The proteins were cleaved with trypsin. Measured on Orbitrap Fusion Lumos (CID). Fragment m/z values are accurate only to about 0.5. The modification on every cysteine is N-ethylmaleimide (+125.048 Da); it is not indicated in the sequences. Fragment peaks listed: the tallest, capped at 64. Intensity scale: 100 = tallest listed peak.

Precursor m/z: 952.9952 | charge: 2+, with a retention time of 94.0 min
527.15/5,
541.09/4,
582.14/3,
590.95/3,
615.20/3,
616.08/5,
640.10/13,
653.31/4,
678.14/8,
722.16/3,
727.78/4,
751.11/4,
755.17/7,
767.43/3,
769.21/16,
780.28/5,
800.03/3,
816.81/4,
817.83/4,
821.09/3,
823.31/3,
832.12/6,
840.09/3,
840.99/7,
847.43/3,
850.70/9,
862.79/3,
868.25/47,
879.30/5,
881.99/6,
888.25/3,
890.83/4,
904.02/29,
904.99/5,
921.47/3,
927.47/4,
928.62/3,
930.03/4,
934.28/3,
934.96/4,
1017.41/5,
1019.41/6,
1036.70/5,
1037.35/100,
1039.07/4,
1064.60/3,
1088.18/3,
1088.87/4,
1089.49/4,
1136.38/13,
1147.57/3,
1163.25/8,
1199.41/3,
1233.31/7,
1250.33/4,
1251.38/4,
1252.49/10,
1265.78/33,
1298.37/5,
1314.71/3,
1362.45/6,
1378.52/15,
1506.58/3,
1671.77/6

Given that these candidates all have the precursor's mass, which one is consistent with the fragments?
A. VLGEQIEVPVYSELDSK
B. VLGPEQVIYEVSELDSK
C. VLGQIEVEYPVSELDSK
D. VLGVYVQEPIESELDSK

Final answer: A, VLGEQIEVPVYSELDSK. The number of matched b and y ions is 15 for A, 4 for B, 8 for C and 7 for D.

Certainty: 0.99
Marked peaks: 527.15 is b5, 640.10 is b6, 678.14 is y6, 769.21 is b7, 868.25 is b8, 1019.41 is y9-H2O, 1037.35 is y9, 1136.38 is y10, 1378.52 is y12, 1506.58 is y13, 1671.77 is b15